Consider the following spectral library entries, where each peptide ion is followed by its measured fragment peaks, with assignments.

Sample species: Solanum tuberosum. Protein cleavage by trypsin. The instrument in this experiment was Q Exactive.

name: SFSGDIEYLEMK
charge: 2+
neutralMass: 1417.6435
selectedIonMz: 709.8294
peaks:
- [207.11, 80, "a(2)"]
- [235.11, 26, "b(2)"]
- [256.13, 14]
- [278.15, 29, "y(2)"]
- [389.18, 16, "y(3)-H2O"]
- [391.23, 14]
- [407.20, 20, "y(3)"]
- [453.17, 10]
- [462.27, 11]
- [476.17, 12, "b(5)-H2O"]
- [520.28, 43, "y(4)"]
- [561.27, 18]
- [566.27, 47]
- [575.28, 23]
- [578.29, 23]
- [584.27, 28, "y(10)-NH3++"]
- [601.30, 20]
- [606.32, 75]
- [632.30, 19]
- [649.33, 65]
- [677.36, 60]
- [683.34, 104, "y(5)"]
- [691.34, 25]
- [720.36, 146]
- [791.40, 253]
- [812.38, 194, "y(6)"]
- [861.41, 49]
- [878.43, 517]
- [907.40, 56]
- [920.44, 122]
- [925.46, 172, "y(7)"]
- [977.50, 180]
- [1040.50, 110, "y(8)"]
- [1048.49, 61]
- [1078.55, 174]
- [1097.51, 327, "y(9)"]
- [1131.53, 86]
- [1184.55, 1000, "y(10)"]
Reliability: very high

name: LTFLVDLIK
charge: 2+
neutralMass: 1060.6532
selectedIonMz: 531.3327
peaks:
- [86.10, 77, "immonium L/I"]
- [120.08, 68, "immonium F"]
- [142.12, 38]
- [147.11, 22, "y(1)"]
- [152.11, 22]
- [169.13, 17]
- [187.14, 115, "a(2)"]
- [197.13, 26, "b(2)-H2O"]
- [215.14, 69, "b(2)"]
- [221.13, 47, "internal TF-CO"]
- [229.12, 13, "internal DL"]
- [233.16, 52, "internal FL-CO"]
- [249.12, 31, "internal TF"]
- [260.20, 40, "y(2)"]
- [261.16, 51, "internal FL"]
- [328.19, 131, "internal LVD"]
- [342.20, 22, "internal DLI"]
- [344.20, 67, "b(3)-H2O"]
- [362.21, 34, "b(3)"]
- [373.28, 76, "y(3)"]
- [376.18, 28]
- [413.27, 43]
- [441.27, 87, "internal LVDL"]
- [455.29, 12]
- [461.27, 12, "internal TFLV"]
- [475.25, 131, "internal FLVD"]
- [488.31, 164, "y(4)"]
- [489.26, 56]
- [543.32, 28]
- [554.35, 21]
- [558.29, 25]
- [560.34, 84]
- [576.30, 39]
- [587.37, 421, "y(5)"]
- [671.37, 48, "b(6)-H2O"]
- [689.38, 49, "b(6)"]
- [700.46, 533, "y(6)"]
- [847.53, 1000, "y(7)"]
- [948.57, 447, "y(8)"]
- [958.56, 68]
Reliability: very high